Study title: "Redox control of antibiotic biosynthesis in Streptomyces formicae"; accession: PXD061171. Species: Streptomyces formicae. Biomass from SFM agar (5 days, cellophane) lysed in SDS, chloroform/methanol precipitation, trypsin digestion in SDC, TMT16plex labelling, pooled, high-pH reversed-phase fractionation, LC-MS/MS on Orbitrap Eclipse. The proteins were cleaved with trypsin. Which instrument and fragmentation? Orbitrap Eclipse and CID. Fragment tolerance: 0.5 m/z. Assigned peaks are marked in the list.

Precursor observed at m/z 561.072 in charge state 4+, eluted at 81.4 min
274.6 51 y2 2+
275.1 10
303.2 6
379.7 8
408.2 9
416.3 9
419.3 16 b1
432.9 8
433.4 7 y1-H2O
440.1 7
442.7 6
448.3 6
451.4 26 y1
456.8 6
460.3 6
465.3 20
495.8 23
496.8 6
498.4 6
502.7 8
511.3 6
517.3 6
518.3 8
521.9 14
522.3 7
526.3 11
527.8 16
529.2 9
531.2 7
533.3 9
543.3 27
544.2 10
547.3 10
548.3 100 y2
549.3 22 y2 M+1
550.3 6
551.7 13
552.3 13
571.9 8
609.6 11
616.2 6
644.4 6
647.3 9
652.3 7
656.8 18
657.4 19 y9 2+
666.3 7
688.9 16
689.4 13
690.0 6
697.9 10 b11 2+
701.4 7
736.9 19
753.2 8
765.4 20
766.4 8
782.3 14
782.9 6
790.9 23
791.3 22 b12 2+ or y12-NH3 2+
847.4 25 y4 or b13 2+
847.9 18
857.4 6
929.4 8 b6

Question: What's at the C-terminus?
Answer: Residue: lysine (K).

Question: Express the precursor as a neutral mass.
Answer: A neutral mass of 2240.259 Da follows from (m/z − 1.00728) × 4.

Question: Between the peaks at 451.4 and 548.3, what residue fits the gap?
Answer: The spacing comes out at 96.9. That corresponds to proline (P), residue mass 97.1.

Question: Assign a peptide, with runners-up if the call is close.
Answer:
1. (tmtpro)-NPQNGNPGPTLWLPK(tmtpro) | confident